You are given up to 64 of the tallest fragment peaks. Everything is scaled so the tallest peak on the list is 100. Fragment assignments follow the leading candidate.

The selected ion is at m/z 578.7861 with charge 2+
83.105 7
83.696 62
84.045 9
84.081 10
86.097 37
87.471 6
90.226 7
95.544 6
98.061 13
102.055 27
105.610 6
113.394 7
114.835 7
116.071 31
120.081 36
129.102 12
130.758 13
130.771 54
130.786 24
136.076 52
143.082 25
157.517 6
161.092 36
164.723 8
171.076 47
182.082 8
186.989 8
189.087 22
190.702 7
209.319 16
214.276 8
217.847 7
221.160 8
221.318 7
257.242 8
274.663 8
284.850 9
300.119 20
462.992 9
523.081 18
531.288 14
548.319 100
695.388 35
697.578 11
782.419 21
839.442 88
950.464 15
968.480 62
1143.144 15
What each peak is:
* 84.05 = imm(E-H2O)
* 86.10 = imm(L/I)
* 102.06 = imm(E)
* 120.08 = imm(F)
* 136.08 = imm(Y)
* 161.09 = a_2
* 171.08 = b_2-H2O
* 182.08 = y_1
* 189.09 = b_2
* 300.12 = b_3-H2O
* 531.29 = y_4-NH3
* 548.32 = y_4
* 695.39 = y_5
* 782.42 = y_6
* 839.44 = y_7
* 968.48 = y_8
Candidate: STEGSFPLRY
Estimated confidence: 99%
Mods: none
Monoisotopic mass: 1155.5560 Da
Precursor mass error: +1.4 ppm
Explained intensity: 57%
Backbone bonds with an ion: 6 of 9
Species: Homo sapiens
Observed mass: 1155.558 Da
Order not fixed by the main ion series: S1-T2, P7-R9

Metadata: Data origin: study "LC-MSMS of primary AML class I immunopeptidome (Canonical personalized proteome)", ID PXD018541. The sample was sourced from Homo sapiens. About 98 million thawed leukemic blasts were snap-frozen. MHC class I peptides were immunopurified and analysed by label-free LC-MS/MS on a Q Exactive HF, mostly in two technical replicates per sample. Sample details: material: leukemic blasts; clinical group: acute myeloid leukemia; extract: MHC class I peptides. The workflow contained no protease digestion step. Instrument of acquisition: Q Exactive HF.